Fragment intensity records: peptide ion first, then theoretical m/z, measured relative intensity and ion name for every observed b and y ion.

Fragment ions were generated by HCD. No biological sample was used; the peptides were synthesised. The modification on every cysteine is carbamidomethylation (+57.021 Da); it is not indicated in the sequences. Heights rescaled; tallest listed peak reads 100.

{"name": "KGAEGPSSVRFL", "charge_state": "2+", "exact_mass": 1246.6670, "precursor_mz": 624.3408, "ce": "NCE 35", "masses": [186.124,257.161,279.170,386.203,403.232,435.271,443.225,485.259,534.340,558.793,621.372,708.404,714.342,805.457,813.410,862.478,991.521,1062.558,1119.579], "heights": [13.5,16.2,8.1,18.9,5.4,8.1,10.8,16.2,8.1,5.4,10.8,8.1,5.4,54.1,2.7,100.0,29.7,27.0,86.5], "assignment": ["b2","b3","y2","b4","y7^2","y3","b5","b10^2","y4","b11^2","y5","y6","b8","y7","b9","y8","y9","y10","y11"]}

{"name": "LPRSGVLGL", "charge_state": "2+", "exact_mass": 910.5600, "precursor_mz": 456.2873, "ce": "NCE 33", "masses": [132.102,189.123,211.144,302.207,367.245,399.745,511.299,610.367,701.430,723.451,780.473,798.483], "heights": [53.0,71.0,1.0,7.0,4.0,1.0,9.0,100.0,4.0,61.0,46.0,27.0], "assignment": ["y1","y2","b2","y3","b3","y8^2","b5","b6","y7","b7","b8","y8"]}

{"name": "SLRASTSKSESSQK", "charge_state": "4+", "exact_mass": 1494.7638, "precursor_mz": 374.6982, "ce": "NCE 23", "masses": [147.113,179.116,201.123,214.634,258.150,327.833,349.852,357.224,362.203,397.206,428.262,432.557,440.722,449.235,470.251,491.246,515.294,524.275,534.762,570.281,578.278,616.341,665.310], "heights": [7.0,7.0,4.0,2.0,6.0,5.0,2.0,11.0,5.0,6.0,5.0,100.0,29.0,10.0,76.0,38.0,6.0,5.0,9.0,4.0,2.0,3.0,14.0], "assignment": ["y1","b3^2","b2","b4^2","b5^2","y9^3","b10^3","b3","y3","y7^2","b4","y12^3","y8^2","y4","y13^3","y9^2","b5","b10^2","y10^2","y11^2","y5","b6","y6"]}

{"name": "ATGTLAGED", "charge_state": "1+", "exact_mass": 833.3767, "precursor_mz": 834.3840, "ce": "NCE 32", "masses": [173.092,320.109,331.161,391.146,444.245,504.230,515.282,572.304], "heights": [18.4,38.8,100.0,40.8,85.7,51.0,46.9,26.5], "assignment": ["b2","y3","b4","y4","b5","y5","b6","b7"]}

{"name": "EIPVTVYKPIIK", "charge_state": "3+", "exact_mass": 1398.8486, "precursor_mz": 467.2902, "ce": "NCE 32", "masses": [147.113,235.670,243.134,260.197,299.718,373.281,381.250,430.784,470.334,481.308,514.295,530.842,579.368,598.429,761.492,860.560,961.608,1060.677], "heights": [42.1,28.4,20.5,37.5,1.1,6.8,10.2,11.4,100.0,64.8,2.3,27.3,75.0,17.1,44.3,18.2,59.1,8.0], "assignment": ["y1","y4^2","b2","y2","y5^2","y3","y6^2","y7^2","y4","y8^2","b9^2","y9^2","y10^2","y5","y6","y7","y8","y9"]}

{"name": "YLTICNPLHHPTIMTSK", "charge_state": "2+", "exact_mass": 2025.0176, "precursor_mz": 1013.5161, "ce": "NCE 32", "masses": [147.113,234.145,277.155,335.193,378.202,466.233,579.317,631.340,680.365,724.361,768.377,777.417,780.903,824.919,846.423,875.442,914.476,931.984,940.463,1051.535,1112.556,1164.619,1249.615,1261.672,1375.715,1447.715,1535.746,1560.799,1648.830,1691.840,1749.877], "heights": [14.0,24.0,56.0,34.0,68.0,47.0,18.0,11.0,9.0,10.0,15.0,100.0,9.0,20.0,8.0,42.0,62.0,13.0,5.0,33.0,27.0,9.0,35.0,63.0,22.0,7.0,41.0,9.0,6.0,8.0,9.0], "assignment": ["y1","y2","b2","y3","b3","y4","y5","y11^2","y6","b12^2","y13^2","y7","b13^2","y14^2","b14^2","y15^2","y8","y16^2","b16^2","y9","b9","y10","b10","y11","y12","b12","y13","b13","y14","b14","y15"]}

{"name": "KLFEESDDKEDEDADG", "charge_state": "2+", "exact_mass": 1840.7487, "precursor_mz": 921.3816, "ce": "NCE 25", "masses": [733.320,790.834,826.352,849.399,883.866], "heights": [25.0,50.0,50.0,12.5,100.0], "assignment": ["b12^2","b13^2","b14^2","b7","b15^2"]}